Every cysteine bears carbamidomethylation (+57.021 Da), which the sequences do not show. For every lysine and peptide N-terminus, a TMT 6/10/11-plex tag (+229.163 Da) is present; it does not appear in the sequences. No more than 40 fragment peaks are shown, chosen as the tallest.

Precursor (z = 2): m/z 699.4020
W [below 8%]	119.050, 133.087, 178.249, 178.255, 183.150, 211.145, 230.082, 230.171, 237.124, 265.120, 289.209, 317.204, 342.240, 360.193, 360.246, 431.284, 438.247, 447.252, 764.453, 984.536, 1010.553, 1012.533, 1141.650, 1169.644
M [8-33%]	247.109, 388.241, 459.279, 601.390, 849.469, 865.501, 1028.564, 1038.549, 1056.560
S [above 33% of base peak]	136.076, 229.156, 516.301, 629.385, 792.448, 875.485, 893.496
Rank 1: SAAGIYTYLPL
Probability correct: 0.99
PTMs: only the fixed ones | Chemical formula: C64[13C]4H105N12[15N]O18 | Calculated monoisotopic mass: 1396.7805 Da | Precursor error: +6.4 ppm | Backbone bonds with an ion: 9 of 10 | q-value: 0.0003 | Protein match: Proline--tRNA ligase (proS, B8FR28) | Species: Desulfitobacterium hafniense | Precursor neutral mass: 1396.789 Da | Specificity: one end was not made by the enzyme | Order not fixed by the main ion series: P10-L11
Ion assignments: [(229.156, "y2"), (342.240, "y3"), (1010.553, "y9"), (317.204, "b1"), (388.241, "b2"), (459.279, "b3"), (516.301, "b4"), (629.385, "b5"), (792.448, "b6"), (893.496, "b7"), (1056.560, "b8"), (1169.644, "b9"), (211.145, "y2-H2O"), (875.485, "b7-H2O"), (1038.549, "b8-H2O"), (289.209, "a1"), (360.246, "a2"), (431.284, "a3"), (601.390, "a5"), (764.453, "a6"), (865.501, "a7"), (1028.564, "a8"), (1141.650, "a9"), (237.124, "internal YT-CO"), (247.109, "internal YT-H2O"), (265.120, "internal YT"), (136.076, "Y immonium"), (230.171, "cleaved tag")]

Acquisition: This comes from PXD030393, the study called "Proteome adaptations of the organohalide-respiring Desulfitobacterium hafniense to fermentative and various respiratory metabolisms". Material from Desulfitobacterium hafniense DCB-2 was analysed. Sample conditions: strain: DCB-2; material: cells; extract: OFF-Gel peptide fraction; fraction: 05. Enzyme: trypsin. How were the spectra acquired? On Orbitrap Fusion Lumos, using HCD.